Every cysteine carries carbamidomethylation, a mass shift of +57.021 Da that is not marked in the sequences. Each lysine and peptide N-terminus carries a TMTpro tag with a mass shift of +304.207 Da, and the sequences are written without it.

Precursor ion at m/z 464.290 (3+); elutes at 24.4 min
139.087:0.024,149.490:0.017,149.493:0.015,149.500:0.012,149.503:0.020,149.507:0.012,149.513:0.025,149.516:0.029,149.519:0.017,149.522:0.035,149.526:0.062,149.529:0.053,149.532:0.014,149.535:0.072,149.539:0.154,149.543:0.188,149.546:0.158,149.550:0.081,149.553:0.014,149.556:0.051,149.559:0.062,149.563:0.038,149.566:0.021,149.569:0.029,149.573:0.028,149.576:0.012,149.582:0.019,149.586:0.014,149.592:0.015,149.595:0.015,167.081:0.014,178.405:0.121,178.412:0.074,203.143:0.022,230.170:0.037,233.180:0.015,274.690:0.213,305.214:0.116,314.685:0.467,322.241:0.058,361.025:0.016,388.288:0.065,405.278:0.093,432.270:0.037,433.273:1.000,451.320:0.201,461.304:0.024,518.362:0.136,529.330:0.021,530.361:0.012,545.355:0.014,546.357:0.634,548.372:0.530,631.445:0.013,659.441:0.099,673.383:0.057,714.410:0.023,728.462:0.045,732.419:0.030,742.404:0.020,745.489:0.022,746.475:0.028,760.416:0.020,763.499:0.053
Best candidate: QILSN[-17.0265]PK (90%)
Mods: ammonia loss on N5
Share of listed intensity explained: 65%
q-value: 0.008
Organism: Homo sapiens
Order not fixed by the main ion series: none
Annotated peaks:
274.690: y2^2
305.214: tag ion
314.685: y3-NH3^2
405.278: a1
433.273: b1
451.320: y1
518.362: a2
529.330: b2-NH3
530.361: y2-H2O
546.357: b2
548.372: y2
631.445: a3
659.441: b3
714.410: y4-H2O
728.462: b4-H2O
732.419: y4
746.475: b4

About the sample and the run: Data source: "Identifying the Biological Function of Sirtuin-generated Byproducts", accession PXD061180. The analysed material came from Homo sapiens. Conditions of this sample: strain: HCT116; material: cell lysate; extract: soluble fraction after 48-58 °C heat gradient; multiplexed treatments: water control, O-acetyl-ADP-ribose, ADP-ribose, nicotinamide, NAD, AMP (1 mM each). Protein digestion was performed with trypsin. The fragmentation method was HCD, and the measurements were made on Orbitrap Fusion Lumos.